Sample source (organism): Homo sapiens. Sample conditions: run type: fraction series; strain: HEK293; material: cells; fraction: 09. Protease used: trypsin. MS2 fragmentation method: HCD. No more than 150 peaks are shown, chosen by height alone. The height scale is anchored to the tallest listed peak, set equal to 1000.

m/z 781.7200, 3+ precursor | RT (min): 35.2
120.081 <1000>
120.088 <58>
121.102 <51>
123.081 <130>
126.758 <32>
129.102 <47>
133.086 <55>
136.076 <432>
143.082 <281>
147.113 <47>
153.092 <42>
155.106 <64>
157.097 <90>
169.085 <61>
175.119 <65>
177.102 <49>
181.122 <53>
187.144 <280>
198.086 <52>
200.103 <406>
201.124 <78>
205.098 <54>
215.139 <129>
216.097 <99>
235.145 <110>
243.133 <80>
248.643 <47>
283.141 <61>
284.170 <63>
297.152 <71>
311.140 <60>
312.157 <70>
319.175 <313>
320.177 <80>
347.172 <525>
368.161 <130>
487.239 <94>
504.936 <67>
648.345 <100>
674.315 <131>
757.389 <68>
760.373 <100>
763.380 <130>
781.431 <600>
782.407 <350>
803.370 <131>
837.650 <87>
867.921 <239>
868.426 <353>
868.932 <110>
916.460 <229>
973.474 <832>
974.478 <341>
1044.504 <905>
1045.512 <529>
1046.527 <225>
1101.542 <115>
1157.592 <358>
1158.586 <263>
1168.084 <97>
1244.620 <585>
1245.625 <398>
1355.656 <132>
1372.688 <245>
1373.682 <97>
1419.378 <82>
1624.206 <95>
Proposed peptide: (carb)-VGFYVNTFQSIAGLEENFHK
Confidence: almost certain
PTMs: carbamylation on the N-terminus | Monoisotopic mass: 2342.1331 Da | Precursor mass error: +2.1 ppm | Intensity explained: 75% | Cleavages seen: 15 of 19
Fragment matches: 147.113 = y1; 284.170 = y2; 674.315 = y5; 803.370 = y6; 916.460 = y7; 973.474 = y8; 487.239 = y8++; 1044.504 = y9; 1157.592 = y10; 1244.620 = y11; 1372.688 = y12; 760.373 = y13++; 867.921 = y15++; 143.082 = b1; 200.103 = b2; 347.172 = b3; 129.102 = y1-H2O; 1355.656 = y12-NH3; 319.175 = a3; 177.102 = GF-CO internal; 198.086 = NT-H2O internal; 201.124 = SI internal; 205.098 = GF internal; 215.139 = LE-CO internal; 216.097 = NT internal; 243.133 = LE internal; 283.141 = FY-CO internal; 311.140 = FY internal; 368.161 = GFY internal; 120.081 = immonium F; 136.076 = immonium Y; 320.177 = a3 M+1; 868.426 = y15++ M+1; 868.932 = y15++ M+2; 974.478 = y8 M+1; 1045.512 = y9 M+1; 1158.586 = y10 M+1; 1245.625 = y11 M+1; 1373.682 = y12 M+1